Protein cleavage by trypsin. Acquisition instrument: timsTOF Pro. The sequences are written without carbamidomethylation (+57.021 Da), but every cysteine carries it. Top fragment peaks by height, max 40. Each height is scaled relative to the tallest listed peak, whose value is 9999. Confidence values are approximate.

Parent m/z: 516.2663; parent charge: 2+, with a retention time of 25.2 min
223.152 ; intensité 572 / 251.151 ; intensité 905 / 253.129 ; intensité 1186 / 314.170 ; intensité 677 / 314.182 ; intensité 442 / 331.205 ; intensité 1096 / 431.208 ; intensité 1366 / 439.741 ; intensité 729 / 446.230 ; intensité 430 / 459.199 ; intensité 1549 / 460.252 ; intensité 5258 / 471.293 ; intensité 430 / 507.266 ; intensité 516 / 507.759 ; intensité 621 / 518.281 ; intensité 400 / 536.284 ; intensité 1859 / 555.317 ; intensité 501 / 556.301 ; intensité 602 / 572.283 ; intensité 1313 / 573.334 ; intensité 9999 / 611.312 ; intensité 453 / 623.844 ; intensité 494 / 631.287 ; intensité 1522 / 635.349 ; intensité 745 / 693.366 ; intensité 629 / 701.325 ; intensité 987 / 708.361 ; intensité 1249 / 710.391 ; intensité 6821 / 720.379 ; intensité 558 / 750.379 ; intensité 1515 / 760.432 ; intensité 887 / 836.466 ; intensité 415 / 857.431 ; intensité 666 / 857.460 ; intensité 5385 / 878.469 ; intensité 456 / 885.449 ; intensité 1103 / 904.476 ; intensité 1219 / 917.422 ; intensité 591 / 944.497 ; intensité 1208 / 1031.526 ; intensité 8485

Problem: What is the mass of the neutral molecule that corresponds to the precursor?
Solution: 1030.518 Da [(m/z − 1.00728) × 2].

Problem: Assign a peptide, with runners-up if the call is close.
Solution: SSFHLEGVR [99%]

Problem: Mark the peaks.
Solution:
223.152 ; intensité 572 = ? / 251.151 ; intensité 905 = HL internal / 253.129 ; intensité 1186 = ? / 314.170 ; intensité 677 = ? / 314.182 ; intensité 442 = y3-NH3 / 331.205 ; intensité 1096 = y3 / 431.208 ; intensité 1366 = ? / 439.741 ; intensité 729 = ? / 446.230 ; intensité 430 = ? / 459.199 ; intensité 1549 = b4 / 460.252 ; intensité 5258 = y4 / 471.293 ; intensité 430 = ? / 507.266 ; intensité 516 = parent-H2O^2 / 507.759 ; intensité 621 = parent-NH3^2 / 518.281 ; intensité 400 = ? / 536.284 ; intensité 1859 = ? / 555.317 ; intensité 501 = y5-H2O / 556.301 ; intensité 602 = y5-NH3 / 572.283 ; intensité 1313 = b5 / 573.334 ; intensité 9999 = y5 / 611.312 ; intensité 453 = ? / 623.844 ; intensité 494 = ? / 631.287 ; intensité 1522 = ? / 635.349 ; intensité 745 = ? / 693.366 ; intensité 629 = y6-NH3 / 701.325 ; intensité 987 = b6 / 708.361 ; intensité 1249 = ? / 710.391 ; intensité 6821 = y6 / 720.379 ; intensité 558 = ? / 750.379 ; intensité 1515 = ? / 760.432 ; intensité 887 = ? / 836.466 ; intensité 415 = ? / 857.431 ; intensité 666 = ? / 857.460 ; intensité 5385 = y7 / 878.469 ; intensité 456 = ? / 885.449 ; intensité 1103 = ? / 904.476 ; intensité 1219 = ? / 917.422 ; intensité 591 = ? / 944.497 ; intensité 1208 = y8 / 1031.526 ; intensité 8485 = parent

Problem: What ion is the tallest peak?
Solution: m/z 573.334 = y5; the last 5 residues (LEGVR), charge 1+.